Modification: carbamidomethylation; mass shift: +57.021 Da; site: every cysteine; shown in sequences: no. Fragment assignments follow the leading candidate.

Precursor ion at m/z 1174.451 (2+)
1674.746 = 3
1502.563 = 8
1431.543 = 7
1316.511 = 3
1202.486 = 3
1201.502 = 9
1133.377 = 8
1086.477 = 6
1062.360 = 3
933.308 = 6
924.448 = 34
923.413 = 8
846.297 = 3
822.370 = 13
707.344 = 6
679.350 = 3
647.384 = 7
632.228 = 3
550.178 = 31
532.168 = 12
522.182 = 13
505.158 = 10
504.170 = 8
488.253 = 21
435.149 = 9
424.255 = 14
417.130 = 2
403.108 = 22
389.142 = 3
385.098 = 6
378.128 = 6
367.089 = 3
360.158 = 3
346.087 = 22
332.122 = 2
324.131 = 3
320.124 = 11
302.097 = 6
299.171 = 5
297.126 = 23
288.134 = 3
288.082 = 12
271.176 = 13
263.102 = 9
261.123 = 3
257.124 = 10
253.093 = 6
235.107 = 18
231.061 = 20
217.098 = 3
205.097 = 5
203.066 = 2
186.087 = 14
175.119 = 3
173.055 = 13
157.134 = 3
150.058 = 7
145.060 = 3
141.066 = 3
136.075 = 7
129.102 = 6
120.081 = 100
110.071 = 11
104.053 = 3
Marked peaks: 120.08: Imm-F; 297.13: y2; 403.11: int. GDDD; 346.09: int. DDD; 186.09: b3; 822.37: b9; 271.18: a4; 288.08: int. GDD; 110.07: Imm-H; 320.12: int. FGD; 435.15: int. FGDD; 1201.50: b12; 923.41: b10; 136.08: Imm-Y; 150.06: y1; 1431.54: b14; 1086.48: b11; 378.13: int. DDF; 707.34: b8; 302.10: int. DDA; 299.17: b4; 324.13: int. AHD; 679.35: a8; 104.05: Imm-M; 846.30: y7
Peptide matches:
  GGAIAEAHDTYDDDAFGDDDFM (confidence 0.99)
Modified residues: none; Elemental formula: C99H134N24O41S; Matched intensity: 51%; Bonds covered: 11 of 21; Protein: Eukaryotic translation initiation factor 3 subunit J (hcr-1, Q7S931); Position in protein: 253-274; Species: Neurospora crassa; Precursor neutral mass: 2346.887 Da

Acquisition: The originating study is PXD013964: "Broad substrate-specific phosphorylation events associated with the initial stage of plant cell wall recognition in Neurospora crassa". Sample species: Neurospora crassa. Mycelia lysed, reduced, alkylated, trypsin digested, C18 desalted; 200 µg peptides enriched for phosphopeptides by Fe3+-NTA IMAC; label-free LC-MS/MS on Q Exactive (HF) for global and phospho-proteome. Proteolytic enzyme: trypsin.